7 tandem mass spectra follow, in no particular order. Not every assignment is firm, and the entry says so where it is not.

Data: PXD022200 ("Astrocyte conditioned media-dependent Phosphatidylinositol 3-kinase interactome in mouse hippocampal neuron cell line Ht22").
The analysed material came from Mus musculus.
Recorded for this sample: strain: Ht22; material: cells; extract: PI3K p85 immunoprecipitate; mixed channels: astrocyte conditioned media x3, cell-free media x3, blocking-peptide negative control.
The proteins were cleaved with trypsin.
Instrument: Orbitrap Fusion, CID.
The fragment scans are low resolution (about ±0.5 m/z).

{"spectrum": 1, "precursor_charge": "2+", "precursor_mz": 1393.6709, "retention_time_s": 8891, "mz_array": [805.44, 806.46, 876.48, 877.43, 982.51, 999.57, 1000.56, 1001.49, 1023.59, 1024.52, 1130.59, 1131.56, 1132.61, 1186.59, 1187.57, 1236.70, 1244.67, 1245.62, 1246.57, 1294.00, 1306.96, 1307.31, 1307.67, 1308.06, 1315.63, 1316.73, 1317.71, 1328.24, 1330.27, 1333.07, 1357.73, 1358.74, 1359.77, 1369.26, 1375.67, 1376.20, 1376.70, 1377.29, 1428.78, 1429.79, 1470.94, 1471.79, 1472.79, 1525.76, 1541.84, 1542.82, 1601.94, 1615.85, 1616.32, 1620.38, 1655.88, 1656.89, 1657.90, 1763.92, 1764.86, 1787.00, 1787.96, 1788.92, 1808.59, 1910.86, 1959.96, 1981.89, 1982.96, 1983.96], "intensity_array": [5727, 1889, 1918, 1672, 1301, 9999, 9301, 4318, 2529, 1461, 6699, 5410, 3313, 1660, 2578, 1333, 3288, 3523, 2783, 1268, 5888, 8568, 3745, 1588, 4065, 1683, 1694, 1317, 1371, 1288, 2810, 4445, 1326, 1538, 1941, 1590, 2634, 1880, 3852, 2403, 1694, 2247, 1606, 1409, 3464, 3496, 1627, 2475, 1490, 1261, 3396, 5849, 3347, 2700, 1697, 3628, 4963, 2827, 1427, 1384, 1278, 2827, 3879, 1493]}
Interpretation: [iTRAQ8plex]-EQQN[Deamidated]AFYEILN[Deamidated]MPNLNEEQR, 40% / [iTRAQ8plex]-EQ[Deamidated]QNAFYEILN[Deamidated]MPNLNEEQR, 10% / [iTRAQ8plex]-EQQ[Deamidated]NAFYEILN[Deamidated]MPNLNEEQR, 10% / [iTRAQ8plex]-EQQN[Deamidated]AFYEILNMPNLN[Deamidated]EEQR, 5%
Neutral mass: 2785.327 Da
Fragment ions for the leading candidate:
- 805.44: b4
- 806.46: b4 isotope
- 876.48: b5
- 982.51: y8-NH3 or y16-H2O^2+
- 999.57: y8
- 1023.59: b6
- 1024.52: b6 isotope
- 1130.59: y9
- 1131.56: y9 isotope
- 1186.59: b7
- 1245.62: y10
- 1246.57: y10 isotope
- 1315.63: b8
- 1316.73: b8 isotope
- 1358.74: y11
- 1359.77: y11 isotope
- 1428.78: b9
- 1429.79: b9 isotope
- 1471.79: y12
- 1472.79: y12 isotope
- 1541.84: b10
- 1542.82: b10 isotope
- 1656.89: b11
- 1657.90: b11 isotope
- 1763.92: y14
- 1764.86: y14 isotope
- 1787.96: b12
- 1788.92: b12 isotope
- 1910.86: y15
- 1981.89: y16 or b14-NH3

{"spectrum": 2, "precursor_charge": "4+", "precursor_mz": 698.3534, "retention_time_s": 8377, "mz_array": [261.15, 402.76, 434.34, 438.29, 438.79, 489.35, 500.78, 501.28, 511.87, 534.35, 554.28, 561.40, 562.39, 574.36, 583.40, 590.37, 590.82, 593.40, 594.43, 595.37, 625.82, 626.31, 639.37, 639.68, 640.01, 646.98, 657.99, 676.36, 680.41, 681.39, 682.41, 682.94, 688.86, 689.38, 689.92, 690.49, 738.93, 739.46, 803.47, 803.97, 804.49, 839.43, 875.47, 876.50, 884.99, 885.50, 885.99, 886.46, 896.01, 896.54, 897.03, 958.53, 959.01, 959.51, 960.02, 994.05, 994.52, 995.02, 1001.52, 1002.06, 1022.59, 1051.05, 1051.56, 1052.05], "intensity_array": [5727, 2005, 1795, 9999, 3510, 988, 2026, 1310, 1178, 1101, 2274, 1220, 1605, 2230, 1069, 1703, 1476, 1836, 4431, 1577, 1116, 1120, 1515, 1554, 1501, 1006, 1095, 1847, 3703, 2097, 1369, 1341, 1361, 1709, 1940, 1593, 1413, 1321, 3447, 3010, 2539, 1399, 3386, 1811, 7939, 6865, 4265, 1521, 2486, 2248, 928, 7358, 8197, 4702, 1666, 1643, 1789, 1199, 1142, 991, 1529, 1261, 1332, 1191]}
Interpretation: [iTRAQ8plex]-EQQNAFYEILHLPNLN[Deamidated]EEQR, 80% / [iTRAQ8plex]-EQQNAFYEILHLPNLNEEQ[Deamidated]R, 15% / [iTRAQ8plex]-EQQNAFYEILHLPN[Deamidated]LNEEQR, 5%
From protein: Immunoglobulin G-binding protein A (spa, P38507) | Neutral mass: 2789.384 Da
Fragment ions for the leading candidate:
- 434.34: b1
- 534.35: a2
- 561.40: y4
- 562.39: b2
- 625.82: y10^2+
- 676.36: y5
- 738.93: y12^2+
- 803.47: y13^2+
- 839.43: b11^2+
- 875.47: b5
- 876.50: b5 isotope
- 884.99: y14^2+
- 896.01: b12^2+
- 958.53: y15^2+
- 994.05: y16^2+
- 1001.52: b14^2+
- 1022.59: b6
- 1051.05: y17^2+

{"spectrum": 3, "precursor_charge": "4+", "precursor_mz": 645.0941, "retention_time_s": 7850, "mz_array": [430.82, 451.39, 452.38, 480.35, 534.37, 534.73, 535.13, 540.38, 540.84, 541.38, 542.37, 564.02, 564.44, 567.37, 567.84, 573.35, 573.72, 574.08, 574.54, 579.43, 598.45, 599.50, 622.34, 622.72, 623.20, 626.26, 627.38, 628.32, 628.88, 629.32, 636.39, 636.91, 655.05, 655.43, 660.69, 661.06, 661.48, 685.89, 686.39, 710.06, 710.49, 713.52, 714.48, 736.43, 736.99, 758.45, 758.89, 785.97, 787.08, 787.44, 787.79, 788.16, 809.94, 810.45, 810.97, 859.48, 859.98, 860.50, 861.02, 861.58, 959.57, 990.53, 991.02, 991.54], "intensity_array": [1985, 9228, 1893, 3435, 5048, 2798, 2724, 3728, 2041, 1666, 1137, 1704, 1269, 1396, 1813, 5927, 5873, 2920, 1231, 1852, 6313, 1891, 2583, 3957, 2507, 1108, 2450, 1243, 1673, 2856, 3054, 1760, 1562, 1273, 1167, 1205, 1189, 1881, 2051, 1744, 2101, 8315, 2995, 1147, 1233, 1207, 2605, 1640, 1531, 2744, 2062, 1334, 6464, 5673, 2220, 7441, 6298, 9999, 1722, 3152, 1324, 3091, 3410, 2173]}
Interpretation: [iTRAQ8plex]-VHYPVAWVNTM[Oxidation]VFDFK[iTRAQ8plex], 99%
PTMs: an iTRAQ 8-plex tag on the N-terminus, oxidation on M11 and an iTRAQ 8-plex tag on K16 | Explained intensity: 38% | From protein: Phosphatidylinositol 4,5-bisphosphate 3-kinase catalytic subunit beta isoform (Pik3cb, Q8BTI9) | Neutral mass: 2576.347 Da
Fragment ions:
- 451.39: y1
- 452.38: y1 isotope
- 480.35: y5^2+
- 579.43: b7^2+
- 598.45: y2
- 599.50: y2 isotope
- 628.88: b8^2+
- 661.48: y8^2+
- 685.89: b9^2+
- 713.52: y3
- 714.48: y3 isotope
- 736.43: b10^2+
- 809.94: b11^2+
- 859.48: b12^2+
- 860.50: y4
- 959.57: y5
- 990.53: b14^2+

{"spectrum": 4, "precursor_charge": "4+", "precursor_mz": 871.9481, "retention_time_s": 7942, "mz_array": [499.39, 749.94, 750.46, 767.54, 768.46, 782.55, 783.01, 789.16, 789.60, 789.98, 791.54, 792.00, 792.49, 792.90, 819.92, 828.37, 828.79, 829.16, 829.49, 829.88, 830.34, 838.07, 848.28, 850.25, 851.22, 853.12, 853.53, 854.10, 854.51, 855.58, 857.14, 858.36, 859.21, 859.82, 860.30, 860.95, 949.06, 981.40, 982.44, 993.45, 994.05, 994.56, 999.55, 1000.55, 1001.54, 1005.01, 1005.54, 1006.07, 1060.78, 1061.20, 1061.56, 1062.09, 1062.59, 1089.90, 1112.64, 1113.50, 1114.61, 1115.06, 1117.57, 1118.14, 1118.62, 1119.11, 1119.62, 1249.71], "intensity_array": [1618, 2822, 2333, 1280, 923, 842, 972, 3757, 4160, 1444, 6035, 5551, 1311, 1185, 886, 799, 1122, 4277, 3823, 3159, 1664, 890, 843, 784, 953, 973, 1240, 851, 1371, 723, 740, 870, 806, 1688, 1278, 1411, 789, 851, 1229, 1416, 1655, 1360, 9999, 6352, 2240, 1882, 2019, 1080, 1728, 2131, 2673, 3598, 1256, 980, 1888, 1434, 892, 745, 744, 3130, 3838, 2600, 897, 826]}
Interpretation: [iTRAQ8plex]-FNK[iTRAQ8plex]EQ[Deamidated]QN[Deamidated]AFYEILHLPNLNEEQR, 15% / [iTRAQ8plex]-FN[Deamidated]K[iTRAQ8plex]EQQN[Deamidated]AFYEILHLPNLNEEQR, 10% / [iTRAQ8plex]-FN[Deamidated]K[iTRAQ8plex]EQQNAFYEILHLPNLNEEQR at M+1, 10% / [iTRAQ8plex]-FNK[iTRAQ8plex]EQQ[Deamidated]N[Deamidated]AFYEILHLPNLNEEQR, 10%
Neutral mass: 3483.763 Da
Fragment ions for the leading candidate:
- 750.46: b7^2+
- 792.00: b14^3+
- 829.49: b15^3+
- 949.06: y15-H2O^2+
- 982.44: y8-NH3
- 993.45: y16^2+
- 999.55: y8
- 1000.55: y8 isotope
- 1005.54: b11^2+
- 1062.09: b12^2+
- 1112.64: y9
- 1113.50: y9 isotope
- 1115.06: y18^2+
- 1118.62: b13^2+
- 1249.71: y10

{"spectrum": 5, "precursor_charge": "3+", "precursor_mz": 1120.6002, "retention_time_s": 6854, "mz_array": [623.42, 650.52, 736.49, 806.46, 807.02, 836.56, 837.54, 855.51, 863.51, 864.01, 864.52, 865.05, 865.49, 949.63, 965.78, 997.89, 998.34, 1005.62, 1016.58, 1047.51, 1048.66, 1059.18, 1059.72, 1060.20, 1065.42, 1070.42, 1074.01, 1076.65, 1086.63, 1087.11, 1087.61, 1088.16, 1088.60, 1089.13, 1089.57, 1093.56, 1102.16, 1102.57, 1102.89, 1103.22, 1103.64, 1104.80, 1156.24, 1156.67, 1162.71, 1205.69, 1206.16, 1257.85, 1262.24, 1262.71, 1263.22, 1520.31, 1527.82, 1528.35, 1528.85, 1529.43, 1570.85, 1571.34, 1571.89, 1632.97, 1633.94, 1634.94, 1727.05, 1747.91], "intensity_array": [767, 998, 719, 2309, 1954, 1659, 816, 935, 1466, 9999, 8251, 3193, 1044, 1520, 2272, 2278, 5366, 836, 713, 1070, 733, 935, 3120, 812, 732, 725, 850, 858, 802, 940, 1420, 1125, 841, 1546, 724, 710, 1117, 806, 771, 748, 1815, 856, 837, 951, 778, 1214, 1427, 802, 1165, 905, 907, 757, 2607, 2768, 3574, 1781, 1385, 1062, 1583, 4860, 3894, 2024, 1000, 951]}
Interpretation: [iTRAQ8plex]-NGFIQSLK[iTRAQ8plex]DDPSQSANVLGEAQK[iTRAQ8plex] at M+1, 55% / [iTRAQ8plex]-NGFIQ[Deamidated]SLK[iTRAQ8plex]DDPSQSANVLGEAQK[iTRAQ8plex], 15% / [iTRAQ8plex]-NGFIQSLK[iTRAQ8plex]DDPSQ[Deamidated]SANVLGEAQK[iTRAQ8plex], 10%
From protein: Immunoglobulin G-binding protein A (spa, P38507) | Neutral mass: 3358.779 Da (M+1 peak)
Fragment ions for the leading candidate:
- 623.42: b3
- 650.52: y3
- 736.49: b4
- 806.46: b9^2+
- 836.56: y5
- 837.54: y5 isotope
- 864.01: b10^2+
- 864.52: b5
- 949.63: y6
- 1156.24: b16^2+
- 1162.71: y8
- 1205.69: b17^2+
- 1262.24: b18^2+
- 1632.97: y13
- 1633.94: y13 isotope
- 1727.05: b10
- 1747.91: y14

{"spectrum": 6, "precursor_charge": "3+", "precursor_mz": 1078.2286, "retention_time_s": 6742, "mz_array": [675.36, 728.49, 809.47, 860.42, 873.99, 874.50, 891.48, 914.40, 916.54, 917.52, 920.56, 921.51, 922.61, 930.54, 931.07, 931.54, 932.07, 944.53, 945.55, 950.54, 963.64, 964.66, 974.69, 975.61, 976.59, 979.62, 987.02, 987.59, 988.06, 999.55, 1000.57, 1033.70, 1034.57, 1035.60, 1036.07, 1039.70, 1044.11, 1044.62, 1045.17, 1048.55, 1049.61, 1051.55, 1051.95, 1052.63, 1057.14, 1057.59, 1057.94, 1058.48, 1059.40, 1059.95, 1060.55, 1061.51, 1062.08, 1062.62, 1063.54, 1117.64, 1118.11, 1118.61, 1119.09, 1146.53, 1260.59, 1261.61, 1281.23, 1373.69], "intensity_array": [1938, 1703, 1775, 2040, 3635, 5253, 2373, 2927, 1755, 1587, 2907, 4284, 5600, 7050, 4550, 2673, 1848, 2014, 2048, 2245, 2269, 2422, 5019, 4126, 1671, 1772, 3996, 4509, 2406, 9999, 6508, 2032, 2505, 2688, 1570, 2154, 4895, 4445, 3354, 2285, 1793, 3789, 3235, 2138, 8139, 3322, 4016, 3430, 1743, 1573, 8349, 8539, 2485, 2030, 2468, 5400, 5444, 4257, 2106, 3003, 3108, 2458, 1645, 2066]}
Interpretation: [iTRAQ8plex]-K[iTRAQ8plex]EQQNAFYEILNM[Oxidation]PNLNEEQR, 85%
PTMs: an iTRAQ 8-plex tag on the N-terminus, an iTRAQ 8-plex tag on K1 and oxidation on M13 | Explained intensity: 27% | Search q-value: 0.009 | From protein: Immunoglobulin G-binding protein A (spa, P38507) | Neutral mass: 3231.664 Da
Fragment ions:
- 675.36: y5
- 809.47: b8^2+
- 873.99: b9^2+
- 930.54: b10^2+
- 963.64: y15^2+
- 987.02: b11^2+
- 999.55: y8
- 1000.57: y8 isotope
- 1044.11: b12^2+
- 1117.64: b13^2+
- 1146.53: y9
- 1260.59: y10
- 1261.61: y10 isotope
- 1373.69: y11

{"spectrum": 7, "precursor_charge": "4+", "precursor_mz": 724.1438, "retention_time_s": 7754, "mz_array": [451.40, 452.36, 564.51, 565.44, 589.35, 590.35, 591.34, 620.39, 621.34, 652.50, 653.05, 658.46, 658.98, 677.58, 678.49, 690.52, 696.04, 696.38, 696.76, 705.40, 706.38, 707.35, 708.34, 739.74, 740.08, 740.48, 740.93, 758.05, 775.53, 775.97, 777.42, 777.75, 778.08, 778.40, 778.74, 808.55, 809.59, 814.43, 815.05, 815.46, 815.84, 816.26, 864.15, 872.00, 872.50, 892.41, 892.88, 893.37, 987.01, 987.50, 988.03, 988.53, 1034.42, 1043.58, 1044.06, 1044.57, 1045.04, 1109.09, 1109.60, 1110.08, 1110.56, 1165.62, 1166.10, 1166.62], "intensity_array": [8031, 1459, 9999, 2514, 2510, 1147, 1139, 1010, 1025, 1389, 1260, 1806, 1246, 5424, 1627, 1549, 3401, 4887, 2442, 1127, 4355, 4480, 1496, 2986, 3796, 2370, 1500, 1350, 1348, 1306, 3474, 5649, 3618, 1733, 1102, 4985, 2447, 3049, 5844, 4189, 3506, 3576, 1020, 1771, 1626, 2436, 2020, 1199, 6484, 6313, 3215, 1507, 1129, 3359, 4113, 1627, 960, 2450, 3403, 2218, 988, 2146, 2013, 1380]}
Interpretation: [iTRAQ8plex]-IITHPNFN[Deamidated]GNTLDN[Deamidated]DIMLIK[iTRAQ8plex], 40% / [iTRAQ8plex]-IITHPNFNGN[Deamidated]TLDN[Deamidated]DIMLIK[iTRAQ8plex], 35% / [iTRAQ8plex]-IITHPN[Deamidated]FNGNTLDN[Deamidated]DIMLIK[iTRAQ8plex], 5%
Neutral mass: 2892.546 Da
Fragment ions for the leading candidate:
- 451.40: y1
- 452.36: y1 isotope
- 564.51: y2
- 565.44: y2 isotope
- 677.58: y3
- 678.49: y3 isotope
- 690.52: y9^2+
- 707.35: b10^2+
- 758.05: b11^2+
- 808.55: y4
- 809.59: y4 isotope
- 814.43: b12^2+
- 872.00: b13^2+
- 987.01: b15^2+
- 1043.58: b16^2+
- 1109.09: b17^2+
- 1165.62: b18^2+